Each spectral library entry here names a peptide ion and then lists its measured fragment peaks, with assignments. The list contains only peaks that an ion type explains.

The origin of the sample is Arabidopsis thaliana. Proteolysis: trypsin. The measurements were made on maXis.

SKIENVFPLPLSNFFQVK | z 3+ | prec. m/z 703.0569
Masse 409.724, Int. 10 "b7++"
Masse 540.299, Int. 86 "y9++"
Masse 572.297, Int. 13 "b5"
Masse 668.385, Int. 13 "y5"
Masse 671.374, Int. 32 "b6"
Masse 782.419, Int. 35 "y6"
Masse 818.438, Int. 72 "b7"
Masse 851.440, Int. 12 "y7-H2O"
Masse 869.453, Int. 67 "y7"
Masse 982.540, Int. 26 "y8"
Masse 1011.564, Int. 11 "b9-NH3"
Masse 1028.577, Int. 27 "b9"
Masse 1079.590, Int. 100 "y9"
Estimated probability: 99%